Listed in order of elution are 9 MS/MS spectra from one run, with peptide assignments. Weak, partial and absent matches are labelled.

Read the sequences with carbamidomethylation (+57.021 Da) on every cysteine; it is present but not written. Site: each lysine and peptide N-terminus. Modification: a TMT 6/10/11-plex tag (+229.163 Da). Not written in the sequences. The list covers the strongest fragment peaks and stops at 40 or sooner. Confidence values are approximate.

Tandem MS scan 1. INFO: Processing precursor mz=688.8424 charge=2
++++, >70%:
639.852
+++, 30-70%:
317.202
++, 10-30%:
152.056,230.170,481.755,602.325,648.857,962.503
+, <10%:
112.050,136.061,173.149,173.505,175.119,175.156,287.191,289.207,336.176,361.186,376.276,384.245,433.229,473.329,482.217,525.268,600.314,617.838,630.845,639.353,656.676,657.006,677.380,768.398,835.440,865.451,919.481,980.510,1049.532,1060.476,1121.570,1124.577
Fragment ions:
y1 175.119
y5 602.325
y8++ 482.217
y9 1060.476
b1 317.202
y6-H3PO4++ 336.176
y7-H3PO4 768.398
y8-H3PO4 865.451
y8-H3PO4++ 433.229
y9-H3PO4 962.503
y9-H3PO4++ 481.755
b5-H3PO4 677.380
a1 289.207
prec-H3PO4++ 639.852
cleaved tag 230.170
What it could be: {"SPPPS[Phospho]PTTQR": 0.99}
Modified residues: phosphorylation on S5; Elemental formula: C53[13C]4H95N15[15N]O21P; Error: +0.2 ppm

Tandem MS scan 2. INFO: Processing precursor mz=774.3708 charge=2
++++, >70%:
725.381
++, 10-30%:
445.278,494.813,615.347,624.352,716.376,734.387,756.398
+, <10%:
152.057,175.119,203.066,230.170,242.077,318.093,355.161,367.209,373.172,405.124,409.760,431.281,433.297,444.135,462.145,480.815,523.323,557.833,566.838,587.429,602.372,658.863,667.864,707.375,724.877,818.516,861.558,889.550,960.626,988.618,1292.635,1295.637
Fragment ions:
b1 587.429
b4 818.516
b5 889.550
b5++ 445.278
b6 988.618
b6++ 494.813
b7++ 523.323
b8++ 566.838
b9++ 624.352
y2-H3PO4 203.066
y3-H3PO4 318.093
y4-H3PO4 405.124
y5-H3PO4 462.145
b8-H2O++ 557.833
b9-H2O++ 615.347
b10-H3PO4++ 658.863
a5 861.558
a6 960.626
prec-H3PO4++ 725.381
cleaved tag 230.170
What it could be: {"KGSSAVGSDS[Phospho]D": 0.95}
Modified residues: phosphorylation on S10; Elemental formula: C54[13C]8H105N14[15N]2O27P; Error: -0.7 ppm

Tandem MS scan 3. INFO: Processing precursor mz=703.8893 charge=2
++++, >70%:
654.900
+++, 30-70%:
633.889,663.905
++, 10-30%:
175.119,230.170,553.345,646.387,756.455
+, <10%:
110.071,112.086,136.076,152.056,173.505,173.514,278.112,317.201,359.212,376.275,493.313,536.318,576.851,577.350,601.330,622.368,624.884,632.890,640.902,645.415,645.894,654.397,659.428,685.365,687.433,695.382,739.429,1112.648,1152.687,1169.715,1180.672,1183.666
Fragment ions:
y1 175.119
y5 553.345
b1 317.201
b4 687.433
y5-NH3 536.318
y6-H3PO4 622.368
b5-H3PO4 756.455
prec-H3PO4++ 654.900
prec-NH3++ 695.382
imm. R-NH3 112.086
cleaved tag 230.170
What it could be: {"SLTRS[Phospho]PPAIR": 0.90}
Modified residues: phosphorylation on S5; Elemental formula: C55[13C]4H105N17[15N]O19P; Error: -0.4 ppm

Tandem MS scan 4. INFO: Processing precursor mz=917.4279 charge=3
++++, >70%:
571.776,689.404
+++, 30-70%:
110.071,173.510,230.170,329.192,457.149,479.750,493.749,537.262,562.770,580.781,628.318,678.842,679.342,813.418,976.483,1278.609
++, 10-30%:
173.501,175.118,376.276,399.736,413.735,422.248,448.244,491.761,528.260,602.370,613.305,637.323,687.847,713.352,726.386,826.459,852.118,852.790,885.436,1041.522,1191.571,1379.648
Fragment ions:
y1 175.118
y3 329.192
b4 602.370
b5 689.404
b6 826.459
b6++ 413.735
b7++ 493.749
b8++ 537.262
b9++ 580.781
b10++ 637.323
b11++ 687.847
y7-H3PO4 613.305
y8-H3PO4 726.386
y9-H3PO4 813.418
y10-H3PO4 976.483
y12-H3PO4 1191.571
y13-H3PO4 1278.609
y14-H3PO4 1379.648
b8-H2O++ 528.260
b9-H2O++ 571.776
b10-H2O++ 628.318
b11-H2O++ 678.842
imm. H 110.071
cleaved tag 230.170
b11-H2O++ 13C 679.342
What it could be: {"GTLTSHCSSLTSSQYSLTGGS[Phospho]PGR": 0.90, "GTLTSHCSSLTSSQYSLT[Phospho]GGSPGR": 0.10}
Positional isomers that this scan does not fully resolve.
Modified residues: phosphorylation on S21; Elemental formula: C107[13C]4H182N32[15N]O44PS; Error: +1.4 ppm

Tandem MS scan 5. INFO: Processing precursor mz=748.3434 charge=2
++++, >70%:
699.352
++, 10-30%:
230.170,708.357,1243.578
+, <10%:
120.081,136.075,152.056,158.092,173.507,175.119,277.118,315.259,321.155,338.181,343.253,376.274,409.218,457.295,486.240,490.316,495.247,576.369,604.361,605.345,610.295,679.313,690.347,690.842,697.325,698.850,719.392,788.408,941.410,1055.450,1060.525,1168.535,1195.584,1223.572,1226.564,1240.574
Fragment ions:
y1 175.119
y2 338.181
y3 409.218
y5 610.295
b1 343.253
b2 457.295
b3 604.361
b4 719.392
y1-NH3 158.092
y2-NH3 321.155
y6-H3PO4 679.313
y8-H3PO4 941.410
y9-H3PO4 1055.450
b5-H3PO4 788.408
b8-H3PO4 1060.525
a1 315.259
a3 576.369
prec-H3PO4++ 699.352
imm. F 120.081
imm. Y 136.075
cleaved tag 230.170
What it could be: {"INFDS[Phospho]NSAYR": 0.95}
Modified residues: phosphorylation on S5; Elemental formula: C59[13C]4H96N16[15N]O23P; Error: +1.0 ppm

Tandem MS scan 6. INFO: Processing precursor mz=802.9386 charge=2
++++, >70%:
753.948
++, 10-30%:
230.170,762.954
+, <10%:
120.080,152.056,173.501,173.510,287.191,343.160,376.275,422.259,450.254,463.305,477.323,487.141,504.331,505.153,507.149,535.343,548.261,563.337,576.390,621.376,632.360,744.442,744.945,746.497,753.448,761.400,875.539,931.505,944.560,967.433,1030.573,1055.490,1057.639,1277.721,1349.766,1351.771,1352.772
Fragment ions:
y1 376.275
y2 477.323
y3 576.390
y5 746.497
y6 875.539
b1 287.191
b2 450.254
b3 563.337
y7-H3PO4 944.560
y8-H3PO4 1057.639
b4-H3PO4 632.360
b5-H3PO4 761.400
b7-H3PO4 931.505
b8-H3PO4 1030.573
a2 422.259
a3 535.343
prec-H3PO4++ 753.948
cleaved tag 230.170
What it could be: {"GYLS[Phospho]EGLVTK": 0.99}
Modified residues: phosphorylation on S4; Elemental formula: C64[13C]8H120N13[15N]2O23P; Error: -0.1 ppm

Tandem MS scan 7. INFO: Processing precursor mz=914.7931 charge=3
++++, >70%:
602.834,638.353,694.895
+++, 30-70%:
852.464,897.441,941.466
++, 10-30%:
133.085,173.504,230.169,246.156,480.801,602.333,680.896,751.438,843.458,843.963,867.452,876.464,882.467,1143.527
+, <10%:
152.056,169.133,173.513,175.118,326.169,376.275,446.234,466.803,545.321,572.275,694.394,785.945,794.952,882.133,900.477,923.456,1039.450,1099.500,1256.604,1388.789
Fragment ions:
y1 175.118
y2 246.156
y4 446.234
y9 1039.450
b4++ 480.801
b5++ 545.321
b6++ 602.834
b7++ 638.353
b8 1388.789
b8++ 694.895
b9++ 751.438
b10++ 794.952
b11++ 852.464
y9-H3PO4 941.466
y11-H3PO4 1143.527
y12-H3PO4 1256.604
b10-H2O++ 785.945
b11-H2O++ 843.458
prec-H3PO4+++ 882.133
int(PVE) 326.169
cleaved tag 230.169
b11-H2O++ 13C 843.963
prec-H3PO4+++ 13C 882.467
What it could be: {"IKMEEDALLSDPVETS[Phospho]AEAR": 0.70, "IKMEEDALLSDPVET[Phospho]SAEAR": 0.30}
Positional isomers that this scan does not fully resolve.

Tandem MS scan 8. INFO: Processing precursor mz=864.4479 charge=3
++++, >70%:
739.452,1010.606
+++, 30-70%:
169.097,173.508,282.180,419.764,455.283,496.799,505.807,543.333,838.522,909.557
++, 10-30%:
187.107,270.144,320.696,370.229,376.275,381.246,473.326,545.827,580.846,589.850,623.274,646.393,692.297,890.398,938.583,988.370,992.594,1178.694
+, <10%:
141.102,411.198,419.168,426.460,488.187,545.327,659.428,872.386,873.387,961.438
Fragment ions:
y2 187.107
y4 411.198
y6 623.274
y9 988.370
b3 543.333
b5 739.452
b6 838.522
b7 909.557
b8 1010.606
b10 1178.694
y2-H2O 169.097
y7-H3PO4 692.297
y9-H3PO4 890.398
y10-H3PO4 961.438
b8-H2O 992.594
int(ATP) 270.144
int(PAL) 282.180
int(PALV) 381.246
What it could be: {"LAEPVVATPALVAAAPTS[Phospho]PDHSPA": 0.98}
Modified residues: phosphorylation on S18; Elemental formula: C110[13C]4H185N27[15N]O38P; Error: -1.1 ppm

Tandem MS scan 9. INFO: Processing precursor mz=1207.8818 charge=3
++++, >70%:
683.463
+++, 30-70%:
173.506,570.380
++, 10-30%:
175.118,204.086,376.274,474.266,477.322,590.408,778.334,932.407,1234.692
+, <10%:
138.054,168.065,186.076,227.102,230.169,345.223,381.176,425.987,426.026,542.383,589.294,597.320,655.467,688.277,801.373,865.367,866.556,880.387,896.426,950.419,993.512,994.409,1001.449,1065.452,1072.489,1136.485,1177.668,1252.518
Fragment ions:
y1 175.118
y3 345.223
y4 474.266
y5 589.294
y7 865.367
y8 994.409
y9 1065.452
y10 1136.485
b4 570.380
b5 683.463
b11 1177.668
b12 1234.692
y7-CH4SO 801.373
y9-CH4SO 1001.449
y10-CH4SO 1072.489
a4 542.383
a5 655.467
int(PE) 227.102
int(PEATVV) 597.320
cleaved tag 230.169
What it could be: {"LGGLLPPGGEGGPEATVVS[Phospho]DEDEAAEM[Oxidation]EDEAVR": 0.65, "LGGLLPPGGEGGPEAT[Phospho]VVSDEDEAAEM[Oxidation]EDEAVR": 0.25}
Positional isomers that this scan does not fully resolve.

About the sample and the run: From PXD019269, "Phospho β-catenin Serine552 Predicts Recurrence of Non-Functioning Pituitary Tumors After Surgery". organism=Homo sapiens. Sample conditions: material: pituitary tumour tissue; clinical group: non-functioning pituitary tumour; extract: TiO2 phosphopeptide enrichment; tmt channels: non-invasive/non-recurrent (126), invasive (127, 129), recurrent (130); fraction: bRPLC fraction 5. The peptides come from proteins digested with trypsin. Instrument: LTQ Orbitrap; fragmentation: HCD.